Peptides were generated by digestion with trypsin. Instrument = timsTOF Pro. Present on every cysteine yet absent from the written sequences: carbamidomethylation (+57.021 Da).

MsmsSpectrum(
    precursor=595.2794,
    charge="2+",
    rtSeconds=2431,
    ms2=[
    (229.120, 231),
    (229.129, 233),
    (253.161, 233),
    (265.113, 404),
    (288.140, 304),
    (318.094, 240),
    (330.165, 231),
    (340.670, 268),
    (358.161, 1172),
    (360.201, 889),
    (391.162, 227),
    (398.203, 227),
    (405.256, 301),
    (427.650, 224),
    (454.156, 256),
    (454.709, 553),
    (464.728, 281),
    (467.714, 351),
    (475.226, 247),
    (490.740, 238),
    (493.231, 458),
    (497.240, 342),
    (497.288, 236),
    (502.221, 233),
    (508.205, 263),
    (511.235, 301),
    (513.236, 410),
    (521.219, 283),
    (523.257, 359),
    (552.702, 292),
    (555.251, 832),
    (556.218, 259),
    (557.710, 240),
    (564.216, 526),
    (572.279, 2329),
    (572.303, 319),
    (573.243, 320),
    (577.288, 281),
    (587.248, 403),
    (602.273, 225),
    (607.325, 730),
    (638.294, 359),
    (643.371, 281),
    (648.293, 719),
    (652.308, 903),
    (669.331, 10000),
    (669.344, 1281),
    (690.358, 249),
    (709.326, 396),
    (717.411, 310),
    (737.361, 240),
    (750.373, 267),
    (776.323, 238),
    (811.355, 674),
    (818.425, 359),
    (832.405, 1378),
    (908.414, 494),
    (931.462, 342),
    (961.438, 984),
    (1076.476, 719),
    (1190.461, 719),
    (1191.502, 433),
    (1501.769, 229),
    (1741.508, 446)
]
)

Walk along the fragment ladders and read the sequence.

Precursor m/z 595.2794, charge 2+, neutral mass 1188.544 Da.

We read the y series from the C-terminus, starting from water plus a proton (19.018):
y? 360.201: +341.183 = residues not identified by this step
y? 475.226: +115.025 = D
y? 572.279: +97.053 = P
y? 669.331: +97.052 = P
y? 832.405: +163.074 = Y
y? 961.438: +129.033 = E
y? 1076.476: +115.038 = D
Last y ion to whole peptide (MH+): 113.08 = L/I

We read the b series from the N-terminus, starting from a proton (1.007):
b2 229.120: +228.113 = a mass that would fit D + L/I, or E + V, or M + P
b3 358.161: +129.041 = E
b4 521.219: +163.058 = Y

Result: LDEYPPD(341.183 Da), incomplete where a mass is shown. I and L are not distinguished.

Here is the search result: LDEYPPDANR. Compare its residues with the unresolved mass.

ANR weighs 341.181, for the gap of 341.183.
Total: 1188.541 Da calculated, 1188.544 Da from the precursor.

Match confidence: almost certain
Identified fragments: 229.120 b(2)+; 330.165 a(3)+; 358.161 b(3)+; 360.201 y(3)+; 475.226 y(4)+; 493.231 a(4)+; 521.219 b(4)+; 555.251 y(5)-NH3+; 572.279 y(5)+; 652.308 y(6)-NH3+; 669.331 y(6)+; 832.405 y(7)+; 961.438 y(8)+; 1076.476 y(9)+